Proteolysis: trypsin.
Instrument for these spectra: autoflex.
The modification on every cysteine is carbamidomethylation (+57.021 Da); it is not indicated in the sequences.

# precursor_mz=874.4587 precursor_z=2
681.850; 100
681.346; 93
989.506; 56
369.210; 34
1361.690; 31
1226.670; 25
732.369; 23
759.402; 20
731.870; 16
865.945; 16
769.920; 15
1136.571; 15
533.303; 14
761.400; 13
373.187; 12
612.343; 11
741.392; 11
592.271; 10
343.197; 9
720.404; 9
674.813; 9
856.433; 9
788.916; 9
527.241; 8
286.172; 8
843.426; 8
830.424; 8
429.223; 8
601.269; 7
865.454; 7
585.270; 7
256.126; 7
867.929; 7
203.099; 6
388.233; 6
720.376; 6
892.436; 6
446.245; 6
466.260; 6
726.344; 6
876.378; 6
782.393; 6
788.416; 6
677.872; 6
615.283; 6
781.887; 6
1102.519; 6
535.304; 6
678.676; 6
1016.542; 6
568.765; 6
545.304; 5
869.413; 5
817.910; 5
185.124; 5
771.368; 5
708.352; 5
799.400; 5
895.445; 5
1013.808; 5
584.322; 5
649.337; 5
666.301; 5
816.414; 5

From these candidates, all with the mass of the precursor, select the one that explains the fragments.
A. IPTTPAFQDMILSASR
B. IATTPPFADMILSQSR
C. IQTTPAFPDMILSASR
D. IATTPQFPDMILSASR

D

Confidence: 0.99
Fragment ions:
b3: 286.172
b4-H2O: 369.210
internal PQF: 373.187
b5-H2O: 466.260
y5: 533.303
y12++: 681.346
y12++ iso1: 681.850
y13++: 731.870
y13++ iso1: 732.369
b7-H2O: 741.392
b7: 759.402
y14++: 782.393
y15++: 817.910
prec-H2O++: 865.454
prec-NH3++: 865.945
y9: 989.506
b10: 1102.519
y10: 1136.571
y12: 1361.690